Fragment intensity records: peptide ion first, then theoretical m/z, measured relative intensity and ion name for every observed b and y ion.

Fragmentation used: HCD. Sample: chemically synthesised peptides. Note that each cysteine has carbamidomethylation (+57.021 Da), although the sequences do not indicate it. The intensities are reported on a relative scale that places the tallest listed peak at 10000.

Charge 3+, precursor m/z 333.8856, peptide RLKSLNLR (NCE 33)
175.119 (10000) y1
243.163 (1500) b4^2+
270.192 (3301) b2
288.203 (4199) y2
398.287 (2900) b3
402.246 (8599) y3
485.319 (1200) b4
515.330 (2900) y4
598.404 (300) b5
602.362 (2400) y5

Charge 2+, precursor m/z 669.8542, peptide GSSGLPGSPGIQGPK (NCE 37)
145.061 (1200) b2
147.113 (200) y1
232.093 (200) b3
244.166 (600) y2
289.114 (1000) b4
301.187 (1300) y3
348.706 (500) y7^2+
402.198 (500) b5
429.246 (1899) y4
469.259 (1200) y10^2+
542.330 (400) y5
599.351 (600) y6
696.404 (6001) y7
783.436 (1400) y8
840.457 (2300) y9
937.510 (10000) y10

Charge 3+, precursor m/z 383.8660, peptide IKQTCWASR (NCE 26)
175.119 (1666) y1
242.186 (555) b2
262.151 (3057) y2
316.165 (555) b5^2+
333.188 (8613) y3
340.153 (278) y5^2+
370.245 (555) b3
471.293 (278) b4
518.753 (7500) y8^2+
519.267 (10000) y4
631.323 (833) b5
679.298 (1111) y5
780.346 (1945) y6
908.404 (1389) y7

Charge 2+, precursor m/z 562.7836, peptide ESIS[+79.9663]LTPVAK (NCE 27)
147.113 (2900) y1
217.082 (1899) b2
218.150 (3201) y2
317.218 (700) y3
414.271 (8198) y4
454.746 (2700) y8^2+
515.319 (10000) y5
628.403 (1600) y6
795.401 (5498) y7
908.485 (600) y8

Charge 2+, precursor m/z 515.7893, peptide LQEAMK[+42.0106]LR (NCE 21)
175.119 (500) y1
242.150 (5898) b2
288.203 (400) y2
371.193 (1400) b3
442.230 (500) b4
458.309 (800) y3
459.247 (1801) y7^2+
573.270 (200) b5
589.349 (1400) y4
660.386 (2700) y5
743.376 (200) b6
789.429 (10000) y6
856.460 (200) b7
917.487 (200) y7

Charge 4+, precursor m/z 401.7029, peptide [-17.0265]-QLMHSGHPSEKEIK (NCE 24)
147.113 (2700) y1
225.123 (800) b2
260.197 (3000) y2
277.492 (2900) y7^3+
323.178 (600) y8^3+
371.196 (2800) y10^3+
387.671 (3401) b7^2+
389.239 (1300) y3
415.735 (10000) y7^2+
416.883 (6401) y11^3+
448.872 (1899) b12^3+
460.563 (4700) y12^3+
486.566 (800) b13^3+
493.223 (1500) b4
517.334 (1000) y4
544.235 (1899) b10^2+
556.291 (900) y10^2+
608.282 (1000) b11^2+
672.804 (900) b12^2+
733.409 (1300) y6
774.335 (1500) b7
830.462 (500) y7

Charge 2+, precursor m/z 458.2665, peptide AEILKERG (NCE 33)
76.039 (800) y1
201.087 (5098) b2
232.140 (700) y2
245.143 (100) y4^2+
301.685 (800) y5^2+
314.171 (1600) b3
358.227 (2500) y6^2+
361.183 (1600) y3
420.751 (100) b7^2+
422.748 (1100) y7^2+
489.278 (6802) y4
602.362 (10000) y5
715.446 (9702) y6
844.489 (400) y7